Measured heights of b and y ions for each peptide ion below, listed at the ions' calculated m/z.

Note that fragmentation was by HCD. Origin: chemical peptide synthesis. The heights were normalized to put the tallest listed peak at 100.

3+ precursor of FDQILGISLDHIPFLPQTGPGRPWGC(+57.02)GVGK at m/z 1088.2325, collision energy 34
147.113,"7.0" (y1+)
204.134,"22.0" (y2+)
263.103,"21.0" (b2+)
303.203,"2.0" (y3+)
360.224,"6.0" (y4+)
391.161,"100.0" (b3+)
504.245,"30.0" (b4+)
520.255,"2.0" (y5+)
577.276,"8.0" (y6+)
585.795,"2.0" (y11++)
614.306,"4.0" (y12++)
617.329,"6.0" (b5+)
664.830,"5.0" (y13++)
674.351,"10.0" (b6+)
777.386,"47.0" (y15++)
787.435,"6.0" (b7+)
833.928,"8.0" (y16++)
860.408,"11.0" (y8+)
874.467,"2.0" (b8+)
955.988,"33.0" (y18++)
1012.530,"7.0" (y19++)
1081.060,"7.0" (y20++)
1138.573,"5.0" (y21++)
1170.584,"12.0" (y11+)
1195.115,"2.0" (y22++)
1227.605,"18.0" (y12+)
1238.631,"9.0" (y23++)
1239.637,"25.0" (b11+)
1323.684,"14.0" (y25++)
1328.653,"14.0" (y13+)
1352.721,"11.0" (b12+)
1372.221,"3.0" (b25++)
1380.226,"9.0" (y26++)
1436.768,"5.0" (y27++)
1456.711,"6.0" (y14+)
1553.764,"49.0" (y15+)
1596.842,"4.0" (b14+)
1666.848,"5.0" (y16+)
1709.926,"3.0" (b15+)
1813.917,"2.0" (y17+)
1910.969,"40.0" (y18+)

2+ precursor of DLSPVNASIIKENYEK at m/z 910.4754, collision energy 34
147.113,"34.0" (y1+)
229.118,"100.0" (b2+)
276.155,"23.0" (y2+)
316.150,"39.0" (b3+)
413.203,"16.0" (b4+)
439.219,"18.0" (y3+)
512.271,"7.0" (b5+)
553.262,"31.0" (y4+)
562.303,"6.0" (y9++)
597.822,"3.0" (y10++)
626.314,"2.0" (b6+)
654.843,"24.0" (y11++)
682.304,"40.0" (y5+)
697.352,"11.0" (b7+)
704.378,"9.0" (y12++)
752.904,"68.0" (y13++)
784.384,"2.0" (b8+)
796.420,"22.0" (y14++)
810.399,"54.0" (y6+)
852.962,"2.0" (y15++)
923.483,"44.0" (y7+)
1036.567,"17.0" (y8+)
1123.599,"37.0" (y9+)
1194.636,"21.0" (y10+)
1308.679,"25.0" (y11+)
1407.748,"4.0" (y12+)
1504.801,"3.0" (y13+)

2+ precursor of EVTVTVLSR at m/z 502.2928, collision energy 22
175.119,"2.0" (y1+)
229.118,"23.0" (b2+)
262.151,"13.0" (y2+)
330.166,"8.0" (b3+)
337.713,"4.0" (y6++)
375.235,"31.0" (y3+)
388.237,"10.0" (y7++)
429.234,"3.0" (b4+)
474.303,"25.0" (y4+)
530.282,"2.0" (b5+)
575.351,"100.0" (y5+)
674.420,"19.0" (y6+)
775.467,"53.0" (y7+)

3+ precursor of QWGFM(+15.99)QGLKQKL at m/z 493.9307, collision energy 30
132.102,"20.0" (y1+)
260.197,"16.0" (y2+)
315.145,"2.0" (b2+)
343.732,"3.0" (y6++)
388.255,"6.0" (y3+)
407.761,"3.0" (y7++)
481.279,"39.0" (y8++)
516.350,"12.0" (y4+)
554.813,"16.0" (y9++)
583.324,"100.0" (y10++)
629.434,"3.0" (y5+)
674.845,"14.0" (b11++)
676.363,"9.0" (y11++)
686.456,"15.0" (y6+)
814.515,"6.0" (y7+)
961.550,"3.0" (y8+)

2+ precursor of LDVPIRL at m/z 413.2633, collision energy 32
132.102,"6.0" (y1+)
229.118,"35.0" (b2+)
249.674,"12.0" (y4++)
288.203,"5.0" (y2+)
347.716,"2.0" (b6++)
401.287,"8.0" (y3+)
498.340,"100.0" (y4+)
597.408,"39.0" (y5+)
694.425,"2.0" (b6+)
712.435,"30.0" (y6+)

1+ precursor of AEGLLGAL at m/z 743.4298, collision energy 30
132.102,"14.0" (y1+)
203.139,"7.0" (y2+)
258.108,"39.0" (b3+)
260.160,"11.0" (y3+)
371.193,"82.0" (b4+)
373.245,"68.0" (y4+)
484.277,"71.0" (b5+)
541.298,"32.0" (b6+)
612.335,"100.0" (b7+)

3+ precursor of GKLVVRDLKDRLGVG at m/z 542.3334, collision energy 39
175.108,"1.0" (y2+)
186.124,"22.0" (b2+)
299.208,"7.0" (b3+)
372.722,"1.0" (y7++)
398.276,"2.0" (b4+)
429.264,"3.0" (y8++)
501.314,"14.0" (y5+)
562.843,"2.0" (b10++)
564.828,"3.0" (y10++)
614.362,"16.0" (y11++)
616.341,"9.0" (y6+)
663.896,"52.0" (y12++)
720.438,"100.0" (y13++)
744.436,"7.0" (y7+)
768.473,"5.0" (b7+)
857.520,"7.0" (y8+)
972.547,"6.0" (y9+)

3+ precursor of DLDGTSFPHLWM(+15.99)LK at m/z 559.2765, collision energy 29
147.113,"22.2" (y1+)
229.118,"70.4" (b2+)
260.197,"11.1" (y2+)
344.145,"3.7" (b3+)
407.232,"11.1" (y3+)
422.231,"11.1" (y6++)
470.757,"59.3" (y7++)
544.292,"11.1" (y8++)
587.807,"18.5" (y9++)
593.312,"22.2" (y4+)
638.331,"14.8" (y10++)
666.842,"51.9" (y11++)
706.396,"18.5" (y5+)
724.356,"100.0" (y12++)
843.455,"11.1" (y6+)
940.507,"96.3" (y7+)
1087.576,"11.1" (y8+)
1174.608,"3.7" (y9+)

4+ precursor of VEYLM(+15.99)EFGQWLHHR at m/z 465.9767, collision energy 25
175.119,"13.0" (y1+)
229.118,"25.0" (b2+)
312.178,"22.0" (y2+)
360.854,"9.0" (y8+++)
374.704,"11.0" (y5++)
392.182,"38.0" (b3+)
438.733,"4.0" (y6++)
449.237,"19.0" (y3+)
452.880,"4.0" (y10+++)
467.244,"100.0" (y7++)
505.266,"29.0" (b4+)
540.778,"66.0" (y8++)
544.930,"3.0" (y12+++)
562.321,"12.0" (y4+)
605.299,"46.0" (y9++)
652.301,"9.0" (b5+)
678.817,"18.0" (y10++)
735.359,"4.0" (y11++)
748.400,"14.0" (y5+)
781.344,"12.0" (b6+)

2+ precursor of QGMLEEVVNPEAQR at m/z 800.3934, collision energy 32
175.119,"24.0" (y1+)
186.087,"33.0" (b2+)
303.178,"9.0" (y2+)
317.128,"81.0" (b3+)
374.215,"24.0" (y3+)
430.212,"7.0" (b4+)
559.254,"6.0" (b5+)
600.310,"90.0" (y5+)
688.297,"7.0" (b6+)
714.353,"89.0" (y6+)
787.365,"5.0" (b7+)
813.421,"100.0" (y7+)
886.434,"6.0" (b8+)
912.490,"62.0" (y8+)
1041.532,"79.0" (y9+)
1170.575,"80.0" (y10+)
1283.659,"43.0" (y11+)
1414.699,"8.0" (y12+)
1471.721,"4.0" (y13+)

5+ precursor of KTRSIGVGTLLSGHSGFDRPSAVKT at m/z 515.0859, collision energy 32
120.066,"100.0" (y1+)
230.150,"8.6" (b2+)
248.160,"34.3" (y2+)
293.687,"11.4" (b5++)
322.198,"14.3" (b6++)
371.732,"42.9" (b7++)
379.730,"5.7" (y7++)
386.251,"5.7" (b3+)
400.243,"17.1" (b8++)
434.558,"20.0" (y12+++)
450.767,"42.9" (b9++)
453.565,"8.6" (y13+++)
469.940,"8.6" (b14+++)
473.283,"2.9" (b4+)
482.576,"31.4" (y14+++)
498.951,"5.7" (b15+++)
507.309,"51.4" (b10++)
510.777,"2.9" (y9++)
520.271,"34.3" (y15+++)
539.288,"20.0" (y10++)
557.965,"17.1" (y16+++)
563.851,"11.4" (b11++)
582.804,"45.7" (y11++)
591.648,"8.6" (y17+++)
602.351,"8.6" (y6+)
605.323,"17.1" (b18+++)
610.655,"25.7" (y18+++)
635.878,"14.3" (b13++)
643.389,"22.9" (b6+)
651.333,"20.0" (y12++)
679.844,"20.0" (y13++)
704.407,"2.9" (b14++)
718.719,"5.7" (b21+++)
723.360,"62.8" (y14++)
729.390,"8.6" (y22+++)
742.398,"40.0" (b22+++)
775.421,"25.7" (b23+++)
776.434,"11.4" (b16++)
779.902,"28.6" (y15++)
781.424,"5.7" (y23+++)
799.478,"8.6" (b8+)
836.444,"8.6" (y16++)
900.526,"5.7" (b9+)
1077.569,"5.7" (y10+)
1164.601,"5.7" (y11+)

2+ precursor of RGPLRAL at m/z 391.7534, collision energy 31
132.102,"38.0" (y1+)
203.139,"26.0" (y2+)
214.130,"22.0" (b2+)
285.192,"13.0" (y5++)
290.688,"60.0" (b5++)
311.183,"10.0" (b3+)
326.206,"8.0" (b6++)
359.240,"8.0" (y3+)
424.267,"70.0" (b4+)
472.324,"10.0" (y4+)
569.377,"51.0" (y5+)
626.398,"100.0" (y6+)